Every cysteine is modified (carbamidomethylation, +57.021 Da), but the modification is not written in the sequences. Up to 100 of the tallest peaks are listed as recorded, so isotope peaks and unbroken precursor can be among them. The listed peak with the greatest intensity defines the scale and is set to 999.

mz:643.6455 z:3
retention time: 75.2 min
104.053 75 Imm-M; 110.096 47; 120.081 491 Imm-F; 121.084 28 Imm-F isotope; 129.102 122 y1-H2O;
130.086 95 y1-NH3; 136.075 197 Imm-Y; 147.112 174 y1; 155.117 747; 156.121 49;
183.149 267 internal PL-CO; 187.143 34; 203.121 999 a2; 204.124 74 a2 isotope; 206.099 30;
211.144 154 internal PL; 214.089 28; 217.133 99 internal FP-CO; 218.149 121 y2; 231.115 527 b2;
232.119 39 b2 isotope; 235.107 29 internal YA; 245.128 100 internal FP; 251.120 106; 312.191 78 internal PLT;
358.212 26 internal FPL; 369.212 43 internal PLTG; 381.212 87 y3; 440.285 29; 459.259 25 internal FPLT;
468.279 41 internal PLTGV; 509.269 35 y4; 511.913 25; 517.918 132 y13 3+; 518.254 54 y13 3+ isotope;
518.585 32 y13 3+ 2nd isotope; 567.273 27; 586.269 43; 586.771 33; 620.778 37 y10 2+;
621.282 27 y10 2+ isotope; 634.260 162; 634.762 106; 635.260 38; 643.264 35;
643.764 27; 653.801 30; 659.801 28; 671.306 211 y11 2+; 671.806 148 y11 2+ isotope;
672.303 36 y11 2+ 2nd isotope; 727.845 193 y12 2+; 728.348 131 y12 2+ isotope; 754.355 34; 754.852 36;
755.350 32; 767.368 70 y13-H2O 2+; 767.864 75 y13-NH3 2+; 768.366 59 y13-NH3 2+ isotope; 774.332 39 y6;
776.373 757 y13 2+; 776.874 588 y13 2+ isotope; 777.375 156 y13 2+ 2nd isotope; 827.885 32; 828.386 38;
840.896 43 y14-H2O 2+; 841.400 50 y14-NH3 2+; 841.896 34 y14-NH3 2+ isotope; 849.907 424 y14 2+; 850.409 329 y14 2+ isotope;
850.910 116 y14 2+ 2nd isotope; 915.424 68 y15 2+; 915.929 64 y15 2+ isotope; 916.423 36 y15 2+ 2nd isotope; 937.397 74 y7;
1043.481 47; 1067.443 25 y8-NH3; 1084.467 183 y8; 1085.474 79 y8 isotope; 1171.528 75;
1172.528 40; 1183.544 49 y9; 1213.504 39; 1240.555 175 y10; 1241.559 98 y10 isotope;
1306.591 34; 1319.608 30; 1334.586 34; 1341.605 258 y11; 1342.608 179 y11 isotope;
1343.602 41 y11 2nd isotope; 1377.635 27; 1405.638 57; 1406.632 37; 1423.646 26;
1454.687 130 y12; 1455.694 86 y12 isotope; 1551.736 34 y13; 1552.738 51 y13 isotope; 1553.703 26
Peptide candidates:
#1 VMFPLTGVFYNEQYAK, carrying a sodium ion in place of a proton (+21.982 Da) at an undetermined site, 90%

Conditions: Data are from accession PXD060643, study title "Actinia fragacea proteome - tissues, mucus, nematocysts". The sample was obtained from Actinia fragacea. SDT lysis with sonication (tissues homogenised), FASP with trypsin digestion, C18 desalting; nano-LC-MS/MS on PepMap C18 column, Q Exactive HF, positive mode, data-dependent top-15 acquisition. Experimental condition: material: nematocysts; extract: SDT buffer protein extract, trypsin digest. Digestion was done with trypsin. MS/MS acquired on Q Exactive HF.